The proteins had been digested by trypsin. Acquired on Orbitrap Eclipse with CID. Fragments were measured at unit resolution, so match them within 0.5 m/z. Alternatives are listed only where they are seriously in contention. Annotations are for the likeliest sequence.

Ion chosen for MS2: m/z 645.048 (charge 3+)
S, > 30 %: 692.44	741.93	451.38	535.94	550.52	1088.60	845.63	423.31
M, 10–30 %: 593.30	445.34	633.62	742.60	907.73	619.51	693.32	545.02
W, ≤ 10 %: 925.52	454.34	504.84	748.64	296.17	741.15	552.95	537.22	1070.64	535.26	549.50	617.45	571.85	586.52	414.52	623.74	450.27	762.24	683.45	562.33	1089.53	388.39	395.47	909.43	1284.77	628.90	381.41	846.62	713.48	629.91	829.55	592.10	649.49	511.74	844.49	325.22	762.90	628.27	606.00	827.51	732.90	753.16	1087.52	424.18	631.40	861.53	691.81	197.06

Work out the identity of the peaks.
451.38 -> y1, 550.52 -> y2, 748.64 -> y4, 845.63 -> y5, 423.31 -> y5++, 504.84 -> y6++, 606.00 -> y8++, 549.50 -> b2, 925.52 -> b6, 1088.60 -> b7, 545.02 -> b7++, 593.30 -> b8++, 1284.77 -> b9, 692.44 -> b10++, 741.93 -> b11++, 454.34 -> b6-H2O++, 1070.64 -> b7-H2O, 535.94 -> b7-H2O++, 683.45 -> b10-H2O++, 846.62 -> y5 isotope, 1089.53 -> b7 isotope

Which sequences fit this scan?
- (tmtpro)-MLSSTTYPVVVK(tmtpro) - 99%

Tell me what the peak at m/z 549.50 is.
The ion at m/z 549.50 is b2, corresponding to the first 2 residues (ML), charge 1+.